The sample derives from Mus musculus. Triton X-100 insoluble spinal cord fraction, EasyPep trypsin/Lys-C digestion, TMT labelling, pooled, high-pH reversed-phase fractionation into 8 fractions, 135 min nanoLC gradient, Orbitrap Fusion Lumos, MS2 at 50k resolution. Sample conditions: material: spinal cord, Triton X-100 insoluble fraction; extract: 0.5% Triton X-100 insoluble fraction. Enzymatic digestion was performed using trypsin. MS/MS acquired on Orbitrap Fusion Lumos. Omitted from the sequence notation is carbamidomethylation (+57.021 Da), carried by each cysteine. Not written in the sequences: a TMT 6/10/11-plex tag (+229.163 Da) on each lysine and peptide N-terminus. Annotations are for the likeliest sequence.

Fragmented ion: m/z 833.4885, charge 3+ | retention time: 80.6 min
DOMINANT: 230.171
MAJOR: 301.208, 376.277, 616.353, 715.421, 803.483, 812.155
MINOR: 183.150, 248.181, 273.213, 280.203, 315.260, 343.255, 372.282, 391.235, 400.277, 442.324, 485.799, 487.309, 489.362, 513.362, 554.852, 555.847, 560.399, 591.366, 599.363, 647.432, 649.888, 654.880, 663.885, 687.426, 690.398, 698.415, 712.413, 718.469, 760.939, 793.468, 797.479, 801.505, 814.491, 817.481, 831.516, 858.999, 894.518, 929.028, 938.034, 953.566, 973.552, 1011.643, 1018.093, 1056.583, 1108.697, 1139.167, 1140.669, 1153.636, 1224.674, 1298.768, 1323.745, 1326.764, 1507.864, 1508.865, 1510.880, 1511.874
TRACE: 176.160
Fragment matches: 230.171 is intact tag; 273.213 is a1; 301.208 is b1; 372.282 is a2; 376.277 is y1; 400.277 is b2; 485.799 is b7++; 487.309 is b3; 489.362 is y2; 560.399 is y3; 616.353 is b4; 647.432 is y4; 654.880 is b11-H2O++; 663.885 is b11++; 687.426 is a5; 712.413 is b12++; 715.421 is b5; 718.469 is y5; 760.939 is b13++; 801.505 is y6-CH4SO; 812.155 is p-CH4SO+++; 814.491 is b6; 817.481 is b14++; 953.566 is b7-NH3; 1011.643 is y8-CH4SO; 1108.697 is y9-CH4SO; 1298.768 is a11; 1326.764 is b11
Putative peptide: AVSEVVRPASTPPIM[Oxidation]ASAIK (0.99)
Mods: oxidation on M15 | Molecular formula: C105[13C]8H194N26[15N]2O32S | Calculated monoisotopic mass: 2497.4344 Da | Mass error: +3.7 ppm | Matched intensity: 58% | Bonds covered: 16 of 19 | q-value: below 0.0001 | Taxon: Mus musculus | Observed mass: 2497.444 Da | Stretches of unproven order: P8-T11